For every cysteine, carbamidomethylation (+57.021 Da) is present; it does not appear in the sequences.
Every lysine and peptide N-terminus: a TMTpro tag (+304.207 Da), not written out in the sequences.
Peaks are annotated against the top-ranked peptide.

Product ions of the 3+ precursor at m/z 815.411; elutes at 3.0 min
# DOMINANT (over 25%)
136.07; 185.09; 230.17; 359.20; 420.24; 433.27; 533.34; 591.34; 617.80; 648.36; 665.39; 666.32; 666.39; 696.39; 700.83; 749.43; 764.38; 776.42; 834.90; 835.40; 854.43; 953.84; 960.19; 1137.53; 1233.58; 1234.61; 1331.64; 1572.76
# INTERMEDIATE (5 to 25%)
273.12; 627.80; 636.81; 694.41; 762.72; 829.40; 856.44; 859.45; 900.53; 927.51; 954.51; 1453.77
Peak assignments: 359.20 is y3 +SPR | 1233.58 is y12 | 834.90 is y17 2+ | 433.27 is b2 +AG | 591.34 is b4 +AS | 648.36 is b5 +G | 776.42 is b6 +Q | 856.44 is b7-NH3 | 273.12 is internal-SGQ | 136.07 is Imm-Y
Best hit: AGASGQPPSGPPGTGNEYGVSPR
Probability: 90%
Modified residues: only the fixed ones
Formula: C98[13C]7H163N29[15N]2O36
Intensity explained: 27%
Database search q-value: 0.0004
Taxon: Homo sapiens
Measured neutral mass: 2443.211 Da

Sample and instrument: The sample material stems from Homo sapiens. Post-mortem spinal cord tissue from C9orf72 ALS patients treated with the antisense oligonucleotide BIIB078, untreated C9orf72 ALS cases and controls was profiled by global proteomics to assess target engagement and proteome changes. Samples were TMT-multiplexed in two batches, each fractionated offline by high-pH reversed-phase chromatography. Experimental condition: run type: fraction series; material: spinal cord tissue; extract: high-pH reversed-phase peptide fraction; fraction: 57. Digested with trypsin. How were the spectra acquired? On Orbitrap Astral, using HCD.